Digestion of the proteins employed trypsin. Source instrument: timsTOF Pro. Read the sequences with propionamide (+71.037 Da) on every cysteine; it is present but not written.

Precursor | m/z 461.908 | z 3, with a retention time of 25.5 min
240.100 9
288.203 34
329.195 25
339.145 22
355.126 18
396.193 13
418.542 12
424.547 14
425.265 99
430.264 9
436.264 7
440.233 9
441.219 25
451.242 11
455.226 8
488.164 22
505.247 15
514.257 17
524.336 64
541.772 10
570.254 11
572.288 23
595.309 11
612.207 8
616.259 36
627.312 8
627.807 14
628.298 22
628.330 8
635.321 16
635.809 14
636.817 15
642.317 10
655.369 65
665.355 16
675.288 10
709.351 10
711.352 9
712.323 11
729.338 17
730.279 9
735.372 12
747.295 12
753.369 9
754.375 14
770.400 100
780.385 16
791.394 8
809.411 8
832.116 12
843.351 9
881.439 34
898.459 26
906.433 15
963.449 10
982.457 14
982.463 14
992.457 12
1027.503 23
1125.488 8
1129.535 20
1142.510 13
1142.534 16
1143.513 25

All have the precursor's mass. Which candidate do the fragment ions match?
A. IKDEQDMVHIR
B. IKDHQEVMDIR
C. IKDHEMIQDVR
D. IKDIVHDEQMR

Best fit: A

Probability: 0.99
Annotated peaks: {"288.203": "y2", "425.265": "y3", "441.219": "y7-NH3²⁺", "488.164": "int DEQD", "505.247": "y8-H2O²⁺", "514.257": "y8²⁺", "524.336": "y4", "627.312": "y10-NH3²⁺", "635.809": "y10²⁺", "655.369": "y5", "712.323": "b6-NH3", "729.338": "b6", "753.369": "y6-NH3", "770.400": "y6", "843.351": "b7-NH3", "881.439": "y7-NH3", "898.459": "y7", "1027.503": "y8", "1125.488": "y9-NH3", "1142.534": "y9"}